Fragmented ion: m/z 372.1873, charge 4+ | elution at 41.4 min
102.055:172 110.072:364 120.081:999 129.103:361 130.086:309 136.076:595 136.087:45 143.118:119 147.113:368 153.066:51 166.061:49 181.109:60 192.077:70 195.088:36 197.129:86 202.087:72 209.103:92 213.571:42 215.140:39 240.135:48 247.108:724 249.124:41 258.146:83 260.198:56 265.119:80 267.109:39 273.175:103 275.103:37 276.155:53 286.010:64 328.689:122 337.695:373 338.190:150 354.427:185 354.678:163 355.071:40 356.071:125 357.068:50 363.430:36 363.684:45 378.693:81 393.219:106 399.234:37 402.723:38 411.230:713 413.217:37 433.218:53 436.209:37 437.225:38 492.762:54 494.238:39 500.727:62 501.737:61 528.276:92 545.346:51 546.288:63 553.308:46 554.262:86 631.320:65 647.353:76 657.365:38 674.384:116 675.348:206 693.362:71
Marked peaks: [(147.11, "y1"), (276.16, "y2"), (413.22, "y3"), (554.26, "y8(2+)"), (354.43, "y11(4+)"), (209.10, "b2"), (494.24, "b5"), (129.10, "y1-18"), (130.09, "y1-17"), (258.15, "y2-18"), (181.11, "a2"), (102.06, "imm. E"), (110.07, "imm. H"), (120.08, "imm. F"), (354.68, "y11(4+) 13C")]
Best match: AHGLDRFFEHEK
Assignment confidence: almost certain
Share of listed intensity explained: 38%
Protein match: Cytosolic 5'-nucleotidase 1A (Nt5c1a, A3KFX0)
Position in protein: 224-235
Species: Mus musculus
Neutral mass: 1484.720 Da
Order not fixed by the main ion series: G3-L4, R6-E9

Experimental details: The sample was sourced from Mus musculus. Conditions of this sample: strain: C57BL/10J; extract: SDS lysate, MED FASP LysC and trypsin digest. Proteolysis: trypsin. Spectra were acquired by HCD fragmentation; the instrument was Q Exactive HF.